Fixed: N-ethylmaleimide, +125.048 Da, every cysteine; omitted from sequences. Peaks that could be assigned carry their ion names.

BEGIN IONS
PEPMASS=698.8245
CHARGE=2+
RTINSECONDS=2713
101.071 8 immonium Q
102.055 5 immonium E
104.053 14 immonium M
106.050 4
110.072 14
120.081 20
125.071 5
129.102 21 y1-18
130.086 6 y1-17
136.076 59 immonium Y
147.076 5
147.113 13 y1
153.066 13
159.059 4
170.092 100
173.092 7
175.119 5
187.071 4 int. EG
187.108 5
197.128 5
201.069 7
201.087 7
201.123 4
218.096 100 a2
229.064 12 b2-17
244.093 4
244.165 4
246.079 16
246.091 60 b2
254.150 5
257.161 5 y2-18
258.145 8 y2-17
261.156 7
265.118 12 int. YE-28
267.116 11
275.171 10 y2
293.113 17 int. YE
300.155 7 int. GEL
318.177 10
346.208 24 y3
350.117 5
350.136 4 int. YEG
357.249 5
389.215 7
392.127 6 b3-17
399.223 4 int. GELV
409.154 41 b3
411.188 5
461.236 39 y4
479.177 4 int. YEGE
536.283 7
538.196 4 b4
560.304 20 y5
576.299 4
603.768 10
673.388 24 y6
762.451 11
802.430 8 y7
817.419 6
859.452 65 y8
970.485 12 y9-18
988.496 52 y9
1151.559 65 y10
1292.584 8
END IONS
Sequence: NMYEGELVDAQK (prob. 0.99)
Modifications: none
Elemental formula: C59H93N15O22S
Intensity explained: 69%
Bonds covered: 10 of 11
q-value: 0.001
Measured neutral mass: 1395.634 Da
Order not fixed by the main ion series: N1-M2

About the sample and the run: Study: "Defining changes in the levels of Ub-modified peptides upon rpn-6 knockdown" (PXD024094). The biological material was derived from Caenorhabditis elegans. Study of how proteasome loss changes ubiquitinated peptides in young adult Caenorhabditis elegans. Day-5 adult worms were fed control vector RNAi or rpn-6 RNAi, and diGly-modified peptides were enriched and quantified label-free. Recorded for this sample: material: whole worms; genotype: wild type; time: day 5 of adulthood; extract: diGly (K-ε-GG) peptide enrichment; treatment: vector RNAi (control). Proteins were subjected to digestion with trypsin. MS/MS on Q Exactive HF, fragmentation by HCD.